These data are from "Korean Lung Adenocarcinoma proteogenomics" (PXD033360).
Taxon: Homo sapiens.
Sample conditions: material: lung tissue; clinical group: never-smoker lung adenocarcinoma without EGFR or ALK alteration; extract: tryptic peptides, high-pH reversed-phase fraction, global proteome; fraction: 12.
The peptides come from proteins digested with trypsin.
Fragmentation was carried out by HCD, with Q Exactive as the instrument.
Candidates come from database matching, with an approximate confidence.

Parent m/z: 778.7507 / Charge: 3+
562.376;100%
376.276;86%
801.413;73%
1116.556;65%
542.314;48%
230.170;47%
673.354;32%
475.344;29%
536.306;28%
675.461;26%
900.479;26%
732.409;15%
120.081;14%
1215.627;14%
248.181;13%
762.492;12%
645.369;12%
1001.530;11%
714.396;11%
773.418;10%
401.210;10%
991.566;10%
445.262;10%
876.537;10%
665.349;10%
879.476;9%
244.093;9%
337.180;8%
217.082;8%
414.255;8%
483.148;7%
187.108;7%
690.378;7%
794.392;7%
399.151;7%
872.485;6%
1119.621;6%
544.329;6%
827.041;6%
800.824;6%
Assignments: 376.276 y1 +K[TMT6plex]; 475.344 y2 +V; 562.376 y3 +S; 675.461 y4 +I; 762.492 y5 +S; 876.537 y6 +N; 991.566 y7 +D; 1119.621 y8 +Q; 414.255 b2 +[TMT6plex]-PS; 542.314 b3 +Q; 673.354 b4 +M; 801.413 b5 +Q; 900.479 b6 +V; 1001.530 b7 +T; 1116.556 b8 +D; 1215.627 b9 +V; 773.418 a5; 872.485 a6; 187.108 internal-SV; 217.082 internal-TD; 244.093 internal-QD; 230.170 cleaved tag
Putative IDs:
- [TMT6plex]-PSQMQVTDVQDNSISVK[TMT6plex] | 0.99
Calculated mass: 2333.2303 Da; Error: +0.0 ppm; Matched intensity: 78%; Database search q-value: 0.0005; Order taken from the database: P1-S2